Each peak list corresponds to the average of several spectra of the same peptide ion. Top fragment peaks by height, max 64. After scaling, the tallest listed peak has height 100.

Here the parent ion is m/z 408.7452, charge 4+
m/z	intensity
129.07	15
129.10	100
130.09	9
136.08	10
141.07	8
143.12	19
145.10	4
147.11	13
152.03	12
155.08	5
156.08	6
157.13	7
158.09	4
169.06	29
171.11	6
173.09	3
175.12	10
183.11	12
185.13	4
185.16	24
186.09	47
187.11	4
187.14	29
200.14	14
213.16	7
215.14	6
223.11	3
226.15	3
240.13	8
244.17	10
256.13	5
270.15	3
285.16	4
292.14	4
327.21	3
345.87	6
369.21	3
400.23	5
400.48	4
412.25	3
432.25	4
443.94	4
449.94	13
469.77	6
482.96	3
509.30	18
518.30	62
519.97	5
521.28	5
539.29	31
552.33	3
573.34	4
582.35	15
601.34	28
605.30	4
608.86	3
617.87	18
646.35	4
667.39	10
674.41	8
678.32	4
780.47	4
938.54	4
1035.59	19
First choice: GQVLAKPGTIKPHT[Carbamidomethyl]K - 99%
Modifications: carbamidomethylation on T14 | Calculated monoisotopic mass: 1630.9519 Da | Intensity explained: 74% | Bond coverage: 10 of 14
Assignments: 129.10 y1-H2O | 518.30 y9²⁺ | 186.09 b2 | 539.29 y4 | 169.06 b2-NH3 | 187.14 int. TI-CO | 185.16 int. VL-CO | 1035.59 y9 | 617.87 y11²⁺ | 509.30 y9-H2O²⁺ | 582.35 y10²⁺ | 200.14 int. AK | 147.11 y1 | 449.94 y12³⁺ | 667.39 y5 | 130.09 y1-NH3 | 674.41 y12²⁺ | 213.16 int. VL | 157.13 int. LA-CO | 215.14 int. TI | 345.87 y9³⁺ | 469.77 y8²⁺ | 521.28 y4-H2O | 155.08 int. PG | 256.13 int. PGT | 285.16 b3 | 573.34 y10-H2O²⁺ | 185.13 int. LA | 938.54 y8 | 158.09 a2 | 780.47 y6 | 432.25 y7-H2O²⁺ | 482.96 y13³⁺ | 369.21 int. PGTI | 412.25 y11³⁺ | 608.86 y11-H2O²⁺ | 270.15 y4²⁺ | 226.15 int. KP

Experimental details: The sample originates from Escherichia coli. Acquired with HCD fragmentation.